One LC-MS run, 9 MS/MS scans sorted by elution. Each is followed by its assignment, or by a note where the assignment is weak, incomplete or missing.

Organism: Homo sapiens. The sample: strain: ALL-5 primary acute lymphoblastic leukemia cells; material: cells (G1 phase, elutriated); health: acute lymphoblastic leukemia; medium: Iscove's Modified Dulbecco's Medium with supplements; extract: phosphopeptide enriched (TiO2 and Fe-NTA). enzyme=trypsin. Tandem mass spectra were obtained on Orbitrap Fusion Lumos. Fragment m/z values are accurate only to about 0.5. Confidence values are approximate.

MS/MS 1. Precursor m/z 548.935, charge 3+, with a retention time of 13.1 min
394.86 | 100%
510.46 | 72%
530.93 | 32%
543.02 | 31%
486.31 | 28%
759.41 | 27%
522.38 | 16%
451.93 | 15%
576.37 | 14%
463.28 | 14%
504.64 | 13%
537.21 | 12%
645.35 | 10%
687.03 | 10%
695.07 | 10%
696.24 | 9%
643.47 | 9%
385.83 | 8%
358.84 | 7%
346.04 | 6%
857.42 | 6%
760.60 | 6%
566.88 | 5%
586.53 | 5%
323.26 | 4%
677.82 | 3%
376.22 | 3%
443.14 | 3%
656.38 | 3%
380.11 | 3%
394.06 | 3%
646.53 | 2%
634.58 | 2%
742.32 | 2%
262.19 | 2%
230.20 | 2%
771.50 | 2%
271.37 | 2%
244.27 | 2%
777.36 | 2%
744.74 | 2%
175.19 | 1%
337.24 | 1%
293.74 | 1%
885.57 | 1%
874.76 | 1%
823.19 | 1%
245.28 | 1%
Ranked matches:
1) [TMT6plex]-RTVSDNS[Phospho]LSNSR | 0.90
2) [TMT6plex]-RTVSDNSLS[Phospho]NSR | 0.05
Chemical formula: C59[13C]4H111N21[15N]O27P; Protein's organism: Homo sapiens
Peak assignments, taking the likeliest candidate: 175.19: y1 | 262.19: y2 | 323.26: y6-H3PO4 2+ | 376.22: y3 | 394.86: b5 2+ | 451.93: b6 2+ | 463.28: y4 | 486.31: b7-H3PO4 2+ | 576.37: y5 | 643.47: b10-H3PO4 2+ | 645.35: y6-H3PO4 | 646.53: y6-H3PO4 M+1 | 656.38: b4-NH3 | 687.03: b11-H3PO4 2+ | 759.41: y7-H3PO4 | 760.60: y7-H3PO4 M+1 | 771.50: b5-NH3 | 857.42: y7

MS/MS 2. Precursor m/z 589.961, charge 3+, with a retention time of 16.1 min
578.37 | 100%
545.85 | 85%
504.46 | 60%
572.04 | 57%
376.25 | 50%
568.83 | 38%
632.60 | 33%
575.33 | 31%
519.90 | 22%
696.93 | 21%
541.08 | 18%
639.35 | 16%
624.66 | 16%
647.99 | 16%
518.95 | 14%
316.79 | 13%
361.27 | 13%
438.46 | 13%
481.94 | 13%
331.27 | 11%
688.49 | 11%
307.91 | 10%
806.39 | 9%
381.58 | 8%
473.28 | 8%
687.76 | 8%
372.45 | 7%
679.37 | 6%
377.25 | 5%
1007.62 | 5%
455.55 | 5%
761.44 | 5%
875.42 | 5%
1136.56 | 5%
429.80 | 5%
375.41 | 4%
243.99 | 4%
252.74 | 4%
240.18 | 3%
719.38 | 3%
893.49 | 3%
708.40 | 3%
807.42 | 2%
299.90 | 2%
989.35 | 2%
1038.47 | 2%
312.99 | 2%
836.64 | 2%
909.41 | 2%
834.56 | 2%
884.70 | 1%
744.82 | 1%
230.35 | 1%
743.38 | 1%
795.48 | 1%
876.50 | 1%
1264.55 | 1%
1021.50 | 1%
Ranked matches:
1) [TMT6plex]-TPS[Phospho]PNSNEQQK[TMT6plex] | 0.95
Chemical formula: C65[13C]8H121N18[15N]2O28P; Protein's organism: Homo sapiens
Peak assignments: 252.74: y2 2+ | 316.79: y3 2+ | 331.27: b1 | 376.25: y1 | 377.25: y1 M+1 | 381.58: y4 2+ | 438.46: y5 2+ or b6-H2O 2+ | 455.55: b7-H3PO4 2+ | 481.94: y6 2+ | 504.46: y2 or b7 2+ | 519.90: b8-H3PO4 2+ | 568.83: b8 2+ | 632.60: y3 | 647.99: b10-H3PO4 2+ | 687.76: b10-H2O 2+ | 696.93: b10 2+ | 708.40: b5-H3PO4 | 719.38: y10 2+ | 761.44: y4 | 795.48: b6-H3PO4 | 806.39: b5 | 807.42: b5 M+1 | 893.49: b6 | 909.41: b7-H3PO4 | 1007.62: b7 | 1038.47: b8-H3PO4 | 1136.56: b8 | 1264.55: b9

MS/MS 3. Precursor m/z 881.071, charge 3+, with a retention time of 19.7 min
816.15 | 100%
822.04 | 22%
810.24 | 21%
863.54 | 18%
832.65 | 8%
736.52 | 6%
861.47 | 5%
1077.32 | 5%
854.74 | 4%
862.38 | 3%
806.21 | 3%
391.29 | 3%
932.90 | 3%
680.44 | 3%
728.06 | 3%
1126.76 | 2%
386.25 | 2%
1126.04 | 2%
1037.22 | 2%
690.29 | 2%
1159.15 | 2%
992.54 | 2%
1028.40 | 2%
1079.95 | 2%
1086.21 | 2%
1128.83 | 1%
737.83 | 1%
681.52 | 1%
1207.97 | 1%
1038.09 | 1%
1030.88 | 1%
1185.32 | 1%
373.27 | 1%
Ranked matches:
1) [TMT6plex]-RPQS[Phospho]PGAS[Phospho]PSQAERLPSDSER | 0.60
2) [TMT6plex]-RPQSPGAS[Phospho]PS[Phospho]QAERLPSDSER | 0.15
3) [TMT6plex]-RPQS[Phospho]PGASPS[Phospho]QAERLPSDSER | 0.15
Protein's organism: Homo sapiens
Peak assignments, taking the likeliest candidate: 386.25: b1 | 391.29: y3 | 680.44: b4-H3PO4 | 681.52: b4-H3PO4 M+1 | 736.52: y13 2+ | 806.21: y15-H3PO4 2+ | 832.65: b13-H2O 2+ | 932.90: y17 2+ | 1077.32: b18-H3PO4 2+

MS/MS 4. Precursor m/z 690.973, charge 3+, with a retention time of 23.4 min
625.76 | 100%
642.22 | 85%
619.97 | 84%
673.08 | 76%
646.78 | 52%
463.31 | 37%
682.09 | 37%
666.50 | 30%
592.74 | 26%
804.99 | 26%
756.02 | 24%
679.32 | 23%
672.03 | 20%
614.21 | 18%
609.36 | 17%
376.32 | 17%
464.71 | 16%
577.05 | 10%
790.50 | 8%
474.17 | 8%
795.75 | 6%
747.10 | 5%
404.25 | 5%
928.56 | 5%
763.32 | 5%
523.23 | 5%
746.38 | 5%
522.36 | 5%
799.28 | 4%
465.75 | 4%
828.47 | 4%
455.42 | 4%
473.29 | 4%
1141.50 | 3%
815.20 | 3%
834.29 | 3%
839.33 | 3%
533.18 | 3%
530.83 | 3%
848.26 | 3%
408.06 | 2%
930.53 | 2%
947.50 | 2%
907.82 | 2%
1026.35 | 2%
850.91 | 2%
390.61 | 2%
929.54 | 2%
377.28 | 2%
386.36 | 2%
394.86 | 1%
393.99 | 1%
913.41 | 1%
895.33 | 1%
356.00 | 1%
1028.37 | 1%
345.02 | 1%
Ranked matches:
1) [TMT6plex]-SSPS[Phospho]TGSLDS[Phospho]GNESK[TMT6plex] | 0.45
2) [TMT6plex]-SSPSTGS[Phospho]LDS[Phospho]GNESK[TMT6plex] | 0.20
3) [TMT6plex]-SSPST[Phospho]GSLDS[Phospho]GNESK[TMT6plex] | 0.15
4) [TMT6plex]-SS[Phospho]PSTGSLDS[Phospho]GNESK[TMT6plex] | 0.10
Protein's organism: Homo sapiens
Peak assignments, taking the likeliest candidate: 376.32: y1 | 377.28: y1 M+1 | 404.25: b2 | 463.31: y2 | 464.71: b8-H3PO4 2+ | 473.29: a3 | 474.17: y7-H3PO4 2+ | 522.36: b9-H3PO4 2+ | 523.23: y7 2+ | 530.83: y8-H3PO4 2+ | 614.21: y9-H2O 2+ | 746.38: y5-NH3 | 756.02: b13-H3PO4 2+ | 763.32: y5 | 799.28: b14-H3PO4 2+ | 804.99: b13 2+ | 834.29: y13 2+ | 839.33: b14-H2O 2+ | 848.26: b14 2+ | 913.41: b7 | 928.56: b8-H3PO4 | 929.54: b8-H3PO4 M+1 | 930.53: y6 | 947.50: y7-H3PO4 | 1141.50: b9

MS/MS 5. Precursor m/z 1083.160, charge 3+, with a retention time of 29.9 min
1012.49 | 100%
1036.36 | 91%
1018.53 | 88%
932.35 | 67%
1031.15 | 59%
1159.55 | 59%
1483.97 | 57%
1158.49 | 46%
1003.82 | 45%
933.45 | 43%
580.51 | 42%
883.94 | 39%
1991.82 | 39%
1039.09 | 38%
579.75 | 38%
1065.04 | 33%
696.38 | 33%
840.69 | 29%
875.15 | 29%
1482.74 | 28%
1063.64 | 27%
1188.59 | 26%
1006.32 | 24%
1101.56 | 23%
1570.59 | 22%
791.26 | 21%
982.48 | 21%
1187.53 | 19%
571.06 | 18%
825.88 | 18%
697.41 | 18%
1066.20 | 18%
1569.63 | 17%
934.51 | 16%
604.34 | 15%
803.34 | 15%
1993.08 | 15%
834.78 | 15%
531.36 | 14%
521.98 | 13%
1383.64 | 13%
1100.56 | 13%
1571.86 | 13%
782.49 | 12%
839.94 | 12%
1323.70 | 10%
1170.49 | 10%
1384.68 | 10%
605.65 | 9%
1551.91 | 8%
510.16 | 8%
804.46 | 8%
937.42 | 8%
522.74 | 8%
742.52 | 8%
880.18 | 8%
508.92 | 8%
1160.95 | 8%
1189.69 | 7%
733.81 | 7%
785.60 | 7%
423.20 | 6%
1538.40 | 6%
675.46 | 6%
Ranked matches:
1) [TMT6plex]-TSADAQEPASPVVSPQQS[Phospho]PPTS[Phospho]PHTWR | 0.80
2) [TMT6plex]-TSADAQEPASPVVSPQQSPPT[Phospho]S[Phospho]PHTWR | 0.05
3) [TMT6plex]-TSADAQEPASPVVSPQQS[Phospho]PPT[Phospho]SPHTWR | 0.05
Protein's organism: Homo sapiens
Peak assignments, taking the likeliest candidate: 423.20: y6-H2O 2+ | 531.36: y8 2+ | 579.75: y9 2+ | 604.34: b4 | 675.46: b5 | 696.38: y5 | 697.41: y5 M+1 | 785.60: b14 2+ | 791.26: y12 2+ or y13-H3PO4 2+ | 803.34: b6 | 804.46: b6 M+1 | 839.94: y13 2+ | 932.35: b7 | 933.45: b7 M+1 | 982.48: y16 2+ | 1012.49: b8-NH3 | 1031.15: y17 2+ | 1036.36: b18-H2O 2+ | 1100.56: b9 | 1158.49: y9 | 1170.49: b10-NH3 | 1187.53: b10 | 1383.64: b12 | 1384.68: b12 M+1 | 1482.74: b13 | 1569.63: b14

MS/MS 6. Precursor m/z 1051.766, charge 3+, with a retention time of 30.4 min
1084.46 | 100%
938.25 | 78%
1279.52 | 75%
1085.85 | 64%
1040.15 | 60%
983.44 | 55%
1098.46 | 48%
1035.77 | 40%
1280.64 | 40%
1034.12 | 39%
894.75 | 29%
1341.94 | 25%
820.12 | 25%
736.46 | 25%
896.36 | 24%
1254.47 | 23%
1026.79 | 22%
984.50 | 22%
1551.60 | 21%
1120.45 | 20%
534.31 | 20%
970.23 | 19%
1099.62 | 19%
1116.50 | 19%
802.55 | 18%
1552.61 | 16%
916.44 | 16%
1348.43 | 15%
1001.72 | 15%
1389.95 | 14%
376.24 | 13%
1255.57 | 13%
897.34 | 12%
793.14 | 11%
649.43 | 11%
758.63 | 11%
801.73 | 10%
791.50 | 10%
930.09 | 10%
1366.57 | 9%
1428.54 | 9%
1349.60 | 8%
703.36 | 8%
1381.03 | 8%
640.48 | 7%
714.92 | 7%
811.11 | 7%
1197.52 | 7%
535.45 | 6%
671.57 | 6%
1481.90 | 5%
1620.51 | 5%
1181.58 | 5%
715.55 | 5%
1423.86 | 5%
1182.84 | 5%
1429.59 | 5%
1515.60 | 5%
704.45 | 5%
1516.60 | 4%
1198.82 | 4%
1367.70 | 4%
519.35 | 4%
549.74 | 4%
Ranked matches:
1) [TMT6plex]-ASDS[Phospho]MDSLYSGQSSSSGITSC[Carbamidomethyl]SDGTSNR | 0.45
2) [TMT6plex]-AS[Phospho]DSMDSLYSGQSSSSGITSC[Carbamidomethyl]SDGTSNR | 0.40
3) [TMT6plex]-ASDSMDS[Phospho]LYSGQSSSSGITSC[Carbamidomethyl]SDGTSNR | 0.10
Protein's organism: Homo sapiens
Peak assignments, taking the likeliest candidate: 376.24: y3 | 534.31: y5 | 535.45: y5 M+1 | 640.48: b9 2+ | 649.43: y6 | 671.57: y13 2+ | 703.36: b5-H3PO4 | 704.45: b5-H3PO4 M+1 | 714.92: y14 2+ | 736.46: y7 | 758.63: y15 2+ | 801.73: y16 2+ | 894.75: y18 2+ | 896.36: y8 | 897.34: y8 M+1 | 916.44: b6 | 930.09: b17-H3PO4 2+ | 938.25: y19 2+ | 983.44: y9 | 984.50: y9 M+1 | 1035.77: b18 2+ | 1084.46: y10 | 1085.85: b19 2+ | 1098.46: b8-H2O | 1099.62: b8-H2O M+1 | 1116.50: b8 | 1120.45: b20-H2O 2+ | 1181.58: b9-H3PO4 | 1197.52: y11 | 1254.47: y12 | 1255.57: y12 M+1 | 1279.52: b9 | 1280.64: b9 M+1 | 1366.57: b10 | 1367.70: b10 M+1 | 1389.95: b25 2+ | 1428.54: y14 | 1429.59: y14 M+1 | 1515.60: y15 | 1516.60: y15 M+1 | 1551.60: b12 | 1552.61: b12 M+1

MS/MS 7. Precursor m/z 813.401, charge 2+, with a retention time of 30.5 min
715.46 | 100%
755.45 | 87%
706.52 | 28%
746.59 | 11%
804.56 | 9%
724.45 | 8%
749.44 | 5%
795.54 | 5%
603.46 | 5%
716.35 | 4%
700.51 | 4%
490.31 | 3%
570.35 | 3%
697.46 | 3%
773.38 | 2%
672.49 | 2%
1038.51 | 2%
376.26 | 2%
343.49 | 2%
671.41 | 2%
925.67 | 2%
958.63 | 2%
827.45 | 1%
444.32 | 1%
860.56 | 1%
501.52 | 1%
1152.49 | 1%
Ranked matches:
1) [TMT6plex]-LTGS[Phospho]TSS[Phospho]LNK[TMT6plex] | 0.65
2) [TMT6plex]-LTGS[Phospho]TS[Phospho]SLNK[TMT6plex] | 0.20
Protein's organism: Homo sapiens
Peak assignments, taking the likeliest candidate: 376.26: y1 | 444.32: b2 | 490.31: y2 | 570.35: b4-H3PO4 | 603.46: y3 | 671.41: b5-H3PO4 | 672.49: y4-H3PO4 | 804.56: precursor-H2O 2+ | 860.56: y6-H3PO4 | 1038.51: b8-H3PO4 | 1152.49: b9-H3PO4

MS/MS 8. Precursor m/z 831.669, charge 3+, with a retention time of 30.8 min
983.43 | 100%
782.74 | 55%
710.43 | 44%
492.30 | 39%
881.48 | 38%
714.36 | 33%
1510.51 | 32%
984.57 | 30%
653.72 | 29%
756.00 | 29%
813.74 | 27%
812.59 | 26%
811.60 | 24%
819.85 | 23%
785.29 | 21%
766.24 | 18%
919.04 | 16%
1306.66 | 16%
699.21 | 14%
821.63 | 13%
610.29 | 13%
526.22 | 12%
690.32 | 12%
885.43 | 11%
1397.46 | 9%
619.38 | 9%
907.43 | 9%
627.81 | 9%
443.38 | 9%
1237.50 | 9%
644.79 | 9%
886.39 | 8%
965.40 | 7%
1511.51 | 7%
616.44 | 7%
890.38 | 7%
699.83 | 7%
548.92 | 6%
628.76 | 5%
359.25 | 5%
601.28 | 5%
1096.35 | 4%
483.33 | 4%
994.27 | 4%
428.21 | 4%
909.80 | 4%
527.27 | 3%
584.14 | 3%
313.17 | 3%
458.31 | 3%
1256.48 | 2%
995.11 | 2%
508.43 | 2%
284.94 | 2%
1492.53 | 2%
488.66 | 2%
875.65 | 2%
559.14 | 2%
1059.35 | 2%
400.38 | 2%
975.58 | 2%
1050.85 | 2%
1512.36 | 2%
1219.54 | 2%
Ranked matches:
1) [TMT6plex]-TASDTDSSY[Phospho]C[Carbamidomethyl]IPTAGMS[Phospho]PSR | 0.75
2) [TMT6plex]-T[Phospho]ASDTDSSYC[Carbamidomethyl]IPTAGMS[Phospho]PSR | 0.05
Peak assignments, taking the likeliest candidate: 359.25: y3 | 428.21: y4-H3PO4 | 443.38: y9-H3PO4 2+ | 492.30: y9 2+ | 526.22: y4 | 527.27: y4 M+1 | 548.92: y10 2+ | 559.14: y5-H3PO4 | 619.38: b9 2+ | 690.32: b10-H2O 2+ | 699.21: b10 2+ | 714.36: y6 | 756.00: b11 2+ | 785.29: y7 | 881.48: b14-H2O 2+ | 885.43: y9-H3PO4 | 907.43: b7 | 909.80: b15-H2O 2+ | 919.04: b15 2+ | 965.40: y9-H2O | 983.43: y9 | 1096.35: y10 | 1237.50: b9 | 1256.48: y11 | 1397.46: b10 | 1492.53: b11-H2O | 1510.51: b11 | 1511.51: b11 M+1

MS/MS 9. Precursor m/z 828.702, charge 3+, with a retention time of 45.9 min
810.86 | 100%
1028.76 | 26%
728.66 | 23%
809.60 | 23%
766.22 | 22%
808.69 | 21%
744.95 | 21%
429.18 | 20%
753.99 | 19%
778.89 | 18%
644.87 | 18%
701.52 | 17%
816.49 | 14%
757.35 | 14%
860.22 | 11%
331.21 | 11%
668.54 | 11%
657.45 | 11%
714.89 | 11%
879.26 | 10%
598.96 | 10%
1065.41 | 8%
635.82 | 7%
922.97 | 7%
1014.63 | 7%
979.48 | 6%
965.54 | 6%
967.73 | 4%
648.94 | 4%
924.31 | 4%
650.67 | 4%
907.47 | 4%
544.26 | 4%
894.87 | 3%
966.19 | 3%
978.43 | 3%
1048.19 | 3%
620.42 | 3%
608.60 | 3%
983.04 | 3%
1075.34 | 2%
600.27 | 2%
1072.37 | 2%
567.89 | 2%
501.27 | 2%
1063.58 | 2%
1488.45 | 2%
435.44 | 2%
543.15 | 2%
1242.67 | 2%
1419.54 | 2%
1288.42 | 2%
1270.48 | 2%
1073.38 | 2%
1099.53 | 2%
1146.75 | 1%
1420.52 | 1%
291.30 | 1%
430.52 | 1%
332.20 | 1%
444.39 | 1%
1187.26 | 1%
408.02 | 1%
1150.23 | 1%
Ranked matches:
1) [TMT6plex]-NSLLAGGDDDTMSVIS[Phospho]GISS[Phospho]R | 0.55
2) [TMT6plex]-NSLLAGGDDDTMSVIS[Phospho]GIS[Phospho]SR | 0.40
Protein's organism: Homo sapiens
Peak assignments, taking the likeliest candidate: 331.21: y3-H3PO4 | 429.18: y3 | 501.27: y5-H3PO4 | 544.26: b3 | 598.96: y10 2+ | 600.27: y11-H3PO4 2+ | 635.82: b11-H2O 2+ | 644.87: b11 2+ | 657.45: b4 | 701.52: b12-H2O 2+ | 728.66: b5 | 744.95: b13-H2O 2+ | 753.99: b13 2+ | 757.35: a6 | 766.22: y6 | 860.22: b15 2+ | 879.26: y7 | 922.97: b17-H3PO4 2+ | 979.48: b18-H3PO4 2+ | 1028.76: b18 2+ | 1065.41: y9 | 1419.54: b12 | 1420.52: b12 M+1